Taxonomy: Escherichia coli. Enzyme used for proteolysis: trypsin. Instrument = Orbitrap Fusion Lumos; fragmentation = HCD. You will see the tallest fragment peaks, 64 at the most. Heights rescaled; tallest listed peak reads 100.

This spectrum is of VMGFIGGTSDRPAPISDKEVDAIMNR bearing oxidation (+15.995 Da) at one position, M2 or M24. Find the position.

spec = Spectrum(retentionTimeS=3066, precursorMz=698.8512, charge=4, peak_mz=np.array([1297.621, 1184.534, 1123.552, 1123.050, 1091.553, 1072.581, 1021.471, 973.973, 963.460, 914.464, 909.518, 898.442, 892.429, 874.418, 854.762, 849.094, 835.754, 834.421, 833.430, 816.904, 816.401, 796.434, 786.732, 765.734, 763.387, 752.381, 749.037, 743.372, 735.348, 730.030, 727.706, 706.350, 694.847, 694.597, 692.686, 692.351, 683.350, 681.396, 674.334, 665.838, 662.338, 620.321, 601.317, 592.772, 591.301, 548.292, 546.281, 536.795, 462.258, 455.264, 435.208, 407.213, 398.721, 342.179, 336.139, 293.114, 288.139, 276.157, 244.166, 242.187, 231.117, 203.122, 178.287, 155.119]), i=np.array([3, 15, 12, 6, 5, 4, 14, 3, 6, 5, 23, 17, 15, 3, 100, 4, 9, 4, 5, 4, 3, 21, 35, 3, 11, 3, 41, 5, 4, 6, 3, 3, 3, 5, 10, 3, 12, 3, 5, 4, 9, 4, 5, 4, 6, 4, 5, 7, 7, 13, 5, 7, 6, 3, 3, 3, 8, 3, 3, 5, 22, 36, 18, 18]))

The modification is located at M24, i.e. VMGFIGGTSDRPAPISDKEVDAIM(+15.99)NR. The ions y_21^3+ at 749.037, y_22^3+ at 786.732 and y_24^3+ at 854.762 fit M24 and not M2.

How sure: firm
Explained peaks: {"620.321": "y_5", "735.348": "y_6", "834.421": "y_7", "963.460": "y_8", "1091.553": "y_9", "546.281": "y_9^2+", "752.381": "y_13^2+", "730.030": "y_20^3+", "1123.050": "y_21^2+", "749.037": "y_21^3+", "786.732": "y_22^3+", "835.754": "y_23^3+", "854.762": "y_24^3+", "898.442": "y_25^3+", "231.117": "b_2", "288.139": "b_3", "435.208": "b_4", "548.292": "b_5", "662.338": "b_7", "763.387": "b_8", "816.401": "y_7-H2O", "694.847": "y_12-H2O^2+", "743.372": "y_13-H2O^2+", "203.122": "a_2", "407.213": "a_4", "694.597": "precursor-NH3^4+", "336.139": "MGF internal", "1123.552": "y_21^2+ iso1"}
Apparently also in the isolation window: RPASEAALLYEETAESVEK, charge 3, m/z 698.35; its peaks: y_2 276.157, y_4 462.258, y_5 591.301, b_7 683.350, b_8 796.434, y_8 892.429, b_9 909.518, y_9 1021.471, b_10 1072.581, y_10 1184.534, y_11 1297.621